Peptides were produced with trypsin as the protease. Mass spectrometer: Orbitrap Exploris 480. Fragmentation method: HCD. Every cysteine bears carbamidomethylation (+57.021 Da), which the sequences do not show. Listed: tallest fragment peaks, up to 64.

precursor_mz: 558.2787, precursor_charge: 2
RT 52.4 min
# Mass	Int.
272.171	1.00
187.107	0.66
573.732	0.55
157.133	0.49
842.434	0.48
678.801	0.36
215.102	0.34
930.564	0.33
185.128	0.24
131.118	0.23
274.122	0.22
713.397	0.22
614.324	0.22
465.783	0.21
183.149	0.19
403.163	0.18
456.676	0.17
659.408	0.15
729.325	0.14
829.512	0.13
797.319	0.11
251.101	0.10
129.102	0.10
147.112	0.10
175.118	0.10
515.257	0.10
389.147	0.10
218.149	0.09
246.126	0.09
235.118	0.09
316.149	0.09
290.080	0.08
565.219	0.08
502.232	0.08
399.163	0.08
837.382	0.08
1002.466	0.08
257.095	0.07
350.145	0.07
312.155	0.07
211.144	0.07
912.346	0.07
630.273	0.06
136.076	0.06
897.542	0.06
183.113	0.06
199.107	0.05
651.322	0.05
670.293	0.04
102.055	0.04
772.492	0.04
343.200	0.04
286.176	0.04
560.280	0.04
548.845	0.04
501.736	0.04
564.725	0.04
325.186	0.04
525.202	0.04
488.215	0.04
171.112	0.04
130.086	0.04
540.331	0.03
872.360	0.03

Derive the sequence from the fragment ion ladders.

Taking the precursor at m/z 558.2787 with its charge of 2+, we get a neutral mass of 1114.543 Da.

y series, read from the C-terminus, beginning at water plus a proton (19.018):
y1 175.118: +156.100 = R
y2 272.171: +97.053 = P
y4 515.257: +243.086 = tentatively D + Q, or E + N, or G + W, order unknown
y5 614.324: +99.067 = V
y6 713.397: +99.073 = V
y7 842.434: +129.037 = E
y8 1002.466: +160.032 = C(+57.02)
From the last y ion up to MH+: 113.08 = L/I

Series: b; read from: N-terminus; start: a proton (1.007):
b2 274.122: +273.115 = tentatively C(+57.02) + L/I, or S + W, order unknown
b3 403.163: +129.041 = E
b4 502.232: +99.069 = V

Partial sequence: LCEVV<243.086>PR. L = Leu or Ile.

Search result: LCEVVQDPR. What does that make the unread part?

243.086 Da is QD, whose residues add up to 243.086.
Peptide mass: 1114.544 Da (calculated).

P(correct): 0.99
Peak labels:
175.118 y(1)+
272.171 y(2)+
515.257 y(4)+
614.324 y(5)+
713.397 y(6)+
842.434 y(7)+
1002.466 y(8)+
501.736 y(8)++
274.122 b(2)+
403.163 b(3)+
502.232 b(4)+
246.126 a(2)+
389.147 int(CEV)
488.215 int(CEVV)
102.055 immonium E